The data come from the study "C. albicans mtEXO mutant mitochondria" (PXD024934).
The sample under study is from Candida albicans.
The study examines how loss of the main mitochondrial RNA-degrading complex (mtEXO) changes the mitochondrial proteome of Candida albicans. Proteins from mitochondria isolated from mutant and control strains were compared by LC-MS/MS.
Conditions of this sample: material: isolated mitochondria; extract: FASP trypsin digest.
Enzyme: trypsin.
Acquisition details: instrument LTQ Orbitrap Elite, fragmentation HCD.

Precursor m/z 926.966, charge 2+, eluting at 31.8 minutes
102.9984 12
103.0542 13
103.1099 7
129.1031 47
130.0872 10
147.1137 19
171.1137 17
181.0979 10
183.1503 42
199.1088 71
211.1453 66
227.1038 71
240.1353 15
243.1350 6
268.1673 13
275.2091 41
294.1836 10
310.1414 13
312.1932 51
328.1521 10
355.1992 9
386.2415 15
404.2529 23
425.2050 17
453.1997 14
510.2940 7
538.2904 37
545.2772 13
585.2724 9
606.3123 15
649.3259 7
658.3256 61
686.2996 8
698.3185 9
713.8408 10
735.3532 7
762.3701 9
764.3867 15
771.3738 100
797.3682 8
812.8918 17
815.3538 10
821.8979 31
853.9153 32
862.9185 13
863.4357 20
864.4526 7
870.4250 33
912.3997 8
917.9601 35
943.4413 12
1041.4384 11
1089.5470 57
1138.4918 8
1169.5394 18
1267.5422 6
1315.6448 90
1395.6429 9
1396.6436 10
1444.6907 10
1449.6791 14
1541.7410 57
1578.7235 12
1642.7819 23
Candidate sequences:
1. LPTPEPEPEKESDEKK 0.99
Calculated monoisotopic mass: 1851.9102 Da | Explained intensity: 85% | Source protein: NADH dehydrogenase [ubiquinone] iron-sulfur protein 3, mitochondrial (ALI1, A0A1D8PJ73) | Position in protein: 264-279 | Species: Candida albicans | Measured neutral mass: 1851.917 Da | Order not fixed by the main ion series: P6-E7, P8-K10, S12-D13
Fragment annotation:
- 771.3738: y13 2+
- 1315.6448: y11
- 227.1038: PE internal
- 199.1088: PT internal
- 211.1453: b2
- 658.3256: y11 2+
- 1089.5470: y9
- 1541.7410: y13
- 312.1932: b3
- 129.1031: y1-H2O
- 183.1503: a2
- 275.2091: y2
- 538.2904: b5
- 917.9601: precursor-H2O 2+
- 870.4250: y15 2+
- 853.9153: b15 2+
- 821.8979: y14 2+
- 1642.7819: y14
- 404.2529: y3
- 147.1137: y1
- 812.8918: y14-H2O 2+
- 171.1137: PT-CO internal
- 425.2050: PTPE internal
- 764.3867: b7
- 386.2415: y3-H2O
- 606.3123: y5
- 1449.6791: b13
- 453.1997: PEPE internal
- 545.2772: y9 2+
- 310.1414: TPE-H2O internal
- 1578.7235: b14
- 294.1836: b3-H2O
- 181.0979: PT-H2O internal
- 1444.6907: y12
- 713.8408: y12-H2O 2+
- 328.1521: TPE internal
- 130.0872: y1-NH3
- 762.3701: y13-H2O 2+
- 355.1992: PEK internal
- 686.2996: PEKESD internal
- 510.2940: a5
- 735.3532: y6
- 649.3259: y11-H2O 2+